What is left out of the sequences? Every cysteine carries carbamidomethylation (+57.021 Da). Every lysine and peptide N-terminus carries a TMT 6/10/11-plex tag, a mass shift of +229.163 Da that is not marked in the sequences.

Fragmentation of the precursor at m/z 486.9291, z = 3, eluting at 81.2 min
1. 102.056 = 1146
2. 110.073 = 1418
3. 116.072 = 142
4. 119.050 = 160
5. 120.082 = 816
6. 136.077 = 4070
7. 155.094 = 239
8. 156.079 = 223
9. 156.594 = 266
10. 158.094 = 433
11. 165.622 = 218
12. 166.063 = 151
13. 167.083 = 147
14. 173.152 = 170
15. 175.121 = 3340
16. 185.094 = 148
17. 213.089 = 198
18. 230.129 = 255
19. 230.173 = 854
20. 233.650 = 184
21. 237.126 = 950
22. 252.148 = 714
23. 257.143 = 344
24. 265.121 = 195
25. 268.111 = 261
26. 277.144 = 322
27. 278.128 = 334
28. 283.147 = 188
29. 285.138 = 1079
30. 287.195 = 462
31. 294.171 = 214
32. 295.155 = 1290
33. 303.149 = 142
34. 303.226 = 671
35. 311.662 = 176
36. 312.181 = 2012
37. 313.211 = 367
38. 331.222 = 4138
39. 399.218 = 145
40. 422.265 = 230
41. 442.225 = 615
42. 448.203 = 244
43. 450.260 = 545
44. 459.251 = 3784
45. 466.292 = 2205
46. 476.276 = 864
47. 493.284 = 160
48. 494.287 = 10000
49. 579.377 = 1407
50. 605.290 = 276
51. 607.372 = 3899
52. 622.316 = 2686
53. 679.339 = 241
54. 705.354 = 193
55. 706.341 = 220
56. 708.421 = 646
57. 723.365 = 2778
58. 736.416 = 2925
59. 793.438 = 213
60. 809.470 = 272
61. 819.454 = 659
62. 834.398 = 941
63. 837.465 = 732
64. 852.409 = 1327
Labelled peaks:
- y1 +R, 175.12
- y2 +H, 312.18
- y2^2+, 156.59
- y3 +F, 459.25
- y3^2+, 230.13
- y4 +Y, 622.32
- y4^2+, 311.66
- y5 +T, 723.37
- y6 +E, 852.41
- b1 +T, 331.22
- b2 +Y, 494.29
- b3 +I, 607.37
- b4 +E, 736.42
- b5 +T, 837.47
- y1-NH3, 158.09
- y2-H2O, 294.17
- y2-NH3, 295.16
- y3-NH3, 442.23
- y4-NH3, 605.29
- y4-NH3^2+, 303.15
- y5-H2O, 705.35
- y5-NH3, 706.34
- y6-H2O, 834.40
- b2-H2O, 476.28
- b5-H2O, 819.45
- a1, 303.23
- a2, 466.29
- a3, 579.38
- a4, 708.42
- a5, 809.47
- int TY-CO, 237.13
- int FH-CO, 257.14
- int TY, 265.12
- int FH, 285.14
- int YFH, 448.20
- imm. E, 102.06
- imm. H, 110.07
- imm. F, 120.08
- imm. Y, 136.08
- tag ion, 230.17
Sequences that fit: {"TYIETYFHR": "99%"}
Modifications: only the fixed ones
Molecular formula: C66[13C]4H100N15[15N]O18
Monoisotopic mass: 1457.7506 Da
Mass error: +10.2 ppm
Cleavages seen: 8 of 8
From protein: DNA polymerase I (polA, B8FU82)
Protein positions: 728-736
Neutral mass: 1457.765 Da

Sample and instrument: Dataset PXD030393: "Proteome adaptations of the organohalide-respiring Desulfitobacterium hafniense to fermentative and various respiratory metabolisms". The specimen is from Desulfitobacterium hafniense DCB-2. Sample details: strain: DCB-2; material: cells; extract: OFF-Gel peptide fraction; fraction: 10. Enzyme used for proteolysis: trypsin. The instrument in this experiment was Orbitrap Fusion Lumos; ions were fragmented by HCD.